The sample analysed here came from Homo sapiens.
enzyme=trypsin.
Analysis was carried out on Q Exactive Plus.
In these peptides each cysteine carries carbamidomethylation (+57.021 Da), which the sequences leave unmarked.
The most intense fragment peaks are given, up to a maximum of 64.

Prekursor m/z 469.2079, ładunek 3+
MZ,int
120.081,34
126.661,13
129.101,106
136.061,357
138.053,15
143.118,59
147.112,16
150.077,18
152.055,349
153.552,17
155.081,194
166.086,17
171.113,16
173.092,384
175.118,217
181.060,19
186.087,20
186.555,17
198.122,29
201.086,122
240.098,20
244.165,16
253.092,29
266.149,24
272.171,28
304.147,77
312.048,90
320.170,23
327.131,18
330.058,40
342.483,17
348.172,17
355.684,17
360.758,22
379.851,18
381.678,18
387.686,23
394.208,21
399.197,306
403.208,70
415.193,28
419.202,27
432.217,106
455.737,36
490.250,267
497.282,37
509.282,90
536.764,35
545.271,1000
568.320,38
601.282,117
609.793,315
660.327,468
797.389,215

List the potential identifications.
AEQS[+79.9663]LHDLQER
Posterior probability: 0.99

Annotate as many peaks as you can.
a2+ = 173.092, y1+ = 175.118, b2+ = 201.086, y6++ = 399.197, y3-NH3+ = 415.193, y3+ = 432.217, y7++ = 455.737, y8-H3PO4++ = 490.250, y5+ = 660.327, y6+ = 797.389

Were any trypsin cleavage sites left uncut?
Missed cleavages: none.

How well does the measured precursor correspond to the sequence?
The error is -1.1 ppm relative to the theoretical m/z of 469.2084.

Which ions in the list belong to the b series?
b2.